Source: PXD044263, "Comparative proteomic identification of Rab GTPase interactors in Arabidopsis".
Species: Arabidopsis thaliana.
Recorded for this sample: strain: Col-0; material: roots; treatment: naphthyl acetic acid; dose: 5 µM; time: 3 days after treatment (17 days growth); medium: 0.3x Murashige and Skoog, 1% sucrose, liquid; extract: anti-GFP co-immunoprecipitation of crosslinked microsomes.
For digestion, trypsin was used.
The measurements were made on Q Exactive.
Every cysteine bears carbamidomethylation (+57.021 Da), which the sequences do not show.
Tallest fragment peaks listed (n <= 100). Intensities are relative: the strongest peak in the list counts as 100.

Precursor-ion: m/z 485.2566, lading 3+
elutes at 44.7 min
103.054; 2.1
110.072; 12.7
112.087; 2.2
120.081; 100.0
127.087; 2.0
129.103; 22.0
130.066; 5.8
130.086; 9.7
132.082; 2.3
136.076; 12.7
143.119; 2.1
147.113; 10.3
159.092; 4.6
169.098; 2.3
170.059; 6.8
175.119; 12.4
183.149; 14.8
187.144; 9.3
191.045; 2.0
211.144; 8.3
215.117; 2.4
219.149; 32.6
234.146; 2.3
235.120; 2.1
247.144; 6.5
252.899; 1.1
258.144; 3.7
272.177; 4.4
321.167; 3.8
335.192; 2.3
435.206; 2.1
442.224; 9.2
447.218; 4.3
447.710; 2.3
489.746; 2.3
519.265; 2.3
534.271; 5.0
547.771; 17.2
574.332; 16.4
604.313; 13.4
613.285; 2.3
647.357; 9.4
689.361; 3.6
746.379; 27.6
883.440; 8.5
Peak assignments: 175.119 y1 +R, 574.332 y6, 689.361 y7 +D, 746.379 y8 +G, 883.440 y9 +H, 442.224 y9^2+, 519.265 y11^2+ +GP, 547.771 y12^2+ +G, 604.313 y13^2+ +I, 247.144 b2 +FV, 215.117 y2-NH3, 219.149 a2, 235.120 int PH, 110.072 immonium H, 112.087 immonium R-NH3, 120.081 immonium F
Candidate: FVIGGPHGDAGLTGR (0.99)
Modifications: none
Formula: C64H100N20O19
Matched intensity: 62%
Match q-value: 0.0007
Measured neutral mass: 1452.748 Da
Residues the ladder does not order: F1-V2, G5-P6, A10-G14